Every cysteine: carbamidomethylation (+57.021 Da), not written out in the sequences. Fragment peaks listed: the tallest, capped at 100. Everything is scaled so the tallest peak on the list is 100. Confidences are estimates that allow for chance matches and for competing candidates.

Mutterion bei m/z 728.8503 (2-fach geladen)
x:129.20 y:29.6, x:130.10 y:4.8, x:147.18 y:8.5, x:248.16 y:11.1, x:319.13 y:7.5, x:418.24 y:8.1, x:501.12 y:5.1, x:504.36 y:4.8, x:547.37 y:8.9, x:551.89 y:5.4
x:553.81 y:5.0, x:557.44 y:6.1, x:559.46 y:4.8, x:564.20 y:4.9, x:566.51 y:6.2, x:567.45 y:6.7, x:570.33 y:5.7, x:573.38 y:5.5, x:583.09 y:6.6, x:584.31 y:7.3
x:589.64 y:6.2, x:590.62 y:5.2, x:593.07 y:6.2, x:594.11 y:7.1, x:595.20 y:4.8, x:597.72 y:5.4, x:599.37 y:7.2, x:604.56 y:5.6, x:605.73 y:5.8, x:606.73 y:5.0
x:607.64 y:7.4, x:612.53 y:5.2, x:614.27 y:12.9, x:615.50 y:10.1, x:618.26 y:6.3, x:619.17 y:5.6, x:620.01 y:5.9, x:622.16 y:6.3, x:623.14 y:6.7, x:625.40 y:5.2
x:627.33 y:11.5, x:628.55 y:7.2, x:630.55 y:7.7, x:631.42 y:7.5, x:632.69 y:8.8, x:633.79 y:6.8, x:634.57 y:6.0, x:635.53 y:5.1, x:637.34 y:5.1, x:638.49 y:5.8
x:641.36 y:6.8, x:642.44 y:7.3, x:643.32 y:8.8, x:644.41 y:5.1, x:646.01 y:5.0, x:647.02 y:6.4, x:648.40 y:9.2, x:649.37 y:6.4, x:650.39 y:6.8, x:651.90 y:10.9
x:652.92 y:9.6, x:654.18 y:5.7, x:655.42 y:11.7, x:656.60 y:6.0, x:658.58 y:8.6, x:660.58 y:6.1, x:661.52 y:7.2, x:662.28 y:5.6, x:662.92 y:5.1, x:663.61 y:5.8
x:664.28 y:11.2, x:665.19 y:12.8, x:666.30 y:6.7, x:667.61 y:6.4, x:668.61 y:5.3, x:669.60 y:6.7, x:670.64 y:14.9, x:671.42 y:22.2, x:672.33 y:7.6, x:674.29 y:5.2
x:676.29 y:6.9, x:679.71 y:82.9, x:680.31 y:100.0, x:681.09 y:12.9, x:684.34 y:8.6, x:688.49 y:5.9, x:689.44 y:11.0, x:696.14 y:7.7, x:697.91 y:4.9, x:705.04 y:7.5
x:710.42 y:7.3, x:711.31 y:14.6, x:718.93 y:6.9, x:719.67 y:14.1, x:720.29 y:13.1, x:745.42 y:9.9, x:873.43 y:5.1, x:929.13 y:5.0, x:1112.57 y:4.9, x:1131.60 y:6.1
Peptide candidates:
1. KVEEKS(+79.97)EEVATK | near certain, 99%
Chemical formula: C58H102N15O26P | Matched intensity: 26% | Protein match: Neurofilament medium polypeptide (NEFM, P07197) | Residues: 587-598 | Organism: Homo sapiens | Neutral mass: 1455.686 Da | Order not shown by the fragments: V2-K5
Assignments: 129.20 y1-H2O, 147.18 y1, 248.16 y2, 319.13 y3, 418.24 y4, 547.37 y5, 614.27 b5, 665.19 y11++, 676.29 y6, 680.31 precursor-H3PO4++, 719.67 precursor-H2O++, 745.42 y7-H3PO4, 873.43 y8-H3PO4, 1131.60 y10-H3PO4

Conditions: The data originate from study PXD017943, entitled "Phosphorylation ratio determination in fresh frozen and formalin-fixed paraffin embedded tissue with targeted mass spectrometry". The sample material stems from Homo sapiens. Recorded for this sample: material: fresh frozen brain tissue; clinical group: normal brain. The mass spectrometer used for acquisition was Orbitrap Fusion Lumos. The fragment scans are low resolution (about ±0.5 m/z).